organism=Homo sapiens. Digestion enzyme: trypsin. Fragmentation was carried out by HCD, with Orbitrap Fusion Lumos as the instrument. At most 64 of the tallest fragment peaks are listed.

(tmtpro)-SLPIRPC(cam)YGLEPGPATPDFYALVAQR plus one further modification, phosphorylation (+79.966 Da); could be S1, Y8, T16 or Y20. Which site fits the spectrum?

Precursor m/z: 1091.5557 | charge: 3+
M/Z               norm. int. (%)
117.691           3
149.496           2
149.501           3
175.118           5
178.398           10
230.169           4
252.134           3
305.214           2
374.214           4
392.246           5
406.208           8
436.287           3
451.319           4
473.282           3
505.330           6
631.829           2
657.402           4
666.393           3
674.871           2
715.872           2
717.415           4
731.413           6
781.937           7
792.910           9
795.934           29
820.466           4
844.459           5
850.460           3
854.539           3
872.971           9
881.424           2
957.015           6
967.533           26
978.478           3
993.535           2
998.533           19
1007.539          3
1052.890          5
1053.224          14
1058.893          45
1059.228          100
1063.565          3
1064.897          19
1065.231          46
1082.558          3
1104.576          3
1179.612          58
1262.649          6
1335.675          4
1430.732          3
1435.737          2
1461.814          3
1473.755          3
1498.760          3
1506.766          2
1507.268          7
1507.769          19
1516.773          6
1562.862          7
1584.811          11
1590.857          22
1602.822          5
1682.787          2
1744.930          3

Answer: T16 ((tmtpro)-SLPIRPC(cam)YGLEPGPAT(ph)PDFYALVAQR). Agreement with y7 at 820.466, y8 at 967.533 and y10 at 1179.612 is found for T16 but not for Y20. For b11^2 at 795.934, b13^2 at 872.971 and b11 at 1590.857, T16 gives a match and placement on Y8 gives none. The evidence from b11^2 at 795.934, b13^2 at 872.971 and b11 at 1590.857 fits T16 and not S1.

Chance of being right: 0.99
Annotation: 175.12 -> y1; 374.21 -> y3; 473.28 -> y4; 657.40 -> y6; 820.47 -> y7; 967.53 -> y8; 1082.56 -> y9; 1179.61 -> y10; 1682.79 -> y15; 392.25 -> b1; 505.33 -> b2; 436.29 -> b5^2; 674.87 -> b9^2; 1461.81 -> b10; 731.41 -> b10^2; 1590.86 -> b11; 795.93 -> b11^2; 844.46 -> b12^2; 1744.93 -> b13; 872.97 -> b13^2; 957.02 -> b15^2; 1262.65 -> y11-H3PO4; 631.83 -> y11-H3PO4^2; 1430.73 -> y13-H3PO4; 715.87 -> y13-H3PO4^2; 1584.81 -> y15-H3PO4; 792.91 -> y15-H3PO4^2; 1335.68 -> y24-H3PO4^2; 854.54 -> b5-NH3; 998.53 -> b16-H3PO4^2; 1104.58 -> b18-H3PO4^2; 1562.86 -> a11; 1058.89 -> precursor-H3PO4^3; 252.13 -> int. PGP; 305.21 -> tag ion; 1059.23 -> precursor-H3PO4^3 iso1